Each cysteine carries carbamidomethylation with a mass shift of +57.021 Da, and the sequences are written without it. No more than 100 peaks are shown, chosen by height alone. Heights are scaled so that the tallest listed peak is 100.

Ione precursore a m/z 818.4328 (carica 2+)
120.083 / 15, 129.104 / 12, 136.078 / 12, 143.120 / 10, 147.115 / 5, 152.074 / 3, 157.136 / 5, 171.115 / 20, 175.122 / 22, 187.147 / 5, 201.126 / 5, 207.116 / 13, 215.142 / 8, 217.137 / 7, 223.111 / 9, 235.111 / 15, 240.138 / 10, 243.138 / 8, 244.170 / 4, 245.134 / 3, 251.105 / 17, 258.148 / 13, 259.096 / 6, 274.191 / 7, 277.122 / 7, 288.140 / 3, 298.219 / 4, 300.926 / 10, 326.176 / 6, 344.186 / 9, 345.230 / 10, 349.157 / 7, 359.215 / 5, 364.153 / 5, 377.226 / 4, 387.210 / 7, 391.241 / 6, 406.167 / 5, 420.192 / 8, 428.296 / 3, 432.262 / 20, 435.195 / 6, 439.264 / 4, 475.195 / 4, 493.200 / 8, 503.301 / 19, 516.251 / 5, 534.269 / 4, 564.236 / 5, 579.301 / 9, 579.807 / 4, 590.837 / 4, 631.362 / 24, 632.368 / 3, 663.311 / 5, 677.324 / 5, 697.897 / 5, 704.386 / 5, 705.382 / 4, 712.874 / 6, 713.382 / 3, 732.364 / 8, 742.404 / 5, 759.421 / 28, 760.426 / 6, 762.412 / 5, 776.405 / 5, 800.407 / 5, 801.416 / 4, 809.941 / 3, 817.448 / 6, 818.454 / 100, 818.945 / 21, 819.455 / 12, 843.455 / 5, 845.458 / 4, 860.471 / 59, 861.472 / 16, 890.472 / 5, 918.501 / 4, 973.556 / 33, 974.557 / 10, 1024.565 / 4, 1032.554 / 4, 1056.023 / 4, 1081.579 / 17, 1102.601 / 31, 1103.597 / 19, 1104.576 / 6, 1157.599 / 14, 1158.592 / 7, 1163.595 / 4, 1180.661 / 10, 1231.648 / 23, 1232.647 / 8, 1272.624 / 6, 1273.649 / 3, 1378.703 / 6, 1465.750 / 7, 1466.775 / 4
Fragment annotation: 120.083 imm. F, 143.120 a2, 171.115 b2, 175.122 y1, 187.147 int LT-CO, 207.116 int SF-CO, 215.142 int LT, 235.111 int SF, 240.138 b3-H2O, 243.138 int EL, 258.148 b3, 259.096 int EE, 274.191 y2, 277.122 int FE, 326.176 int ELT-H2O, 344.186 int ELT, 345.230 y3, 364.153 int SFE, 387.210 b4-H2O, 406.167 int FEE, 432.262 y4, 435.195 int ASFE, 493.200 int SFEE, 503.301 y5, 516.251 b5-H2O, 534.269 b5, 631.362 y6, 632.368 y6 isotope, 663.311 b6, 759.421 y7, 760.426 y7 isotope, 860.471 y8, 861.472 y8 isotope, 973.556 y9, 974.557 y9 isotope, 1102.601 y10, 1103.597 y10 isotope, 1231.648 y11, 1232.647 y11 isotope, 1465.750 y13
Assignment: VASFEELTQQASAVR [high, 99%]
Calculated mass: 1634.8264 Da | Precursor error: +15.1 ppm | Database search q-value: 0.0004 | Species: Brochothrix thermosphacta | Measured neutral mass: 1634.851 Da | Order taken from the database: V1-A2

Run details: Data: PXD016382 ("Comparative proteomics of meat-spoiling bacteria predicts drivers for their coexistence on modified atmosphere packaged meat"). Sample details: material: bacterial cells; medium: meat simulation medium; time: exponential growth phase. Enzyme used for proteolysis: trypsin. The spectra come from Q Exactive HF-X, and fragmentation was by HCD.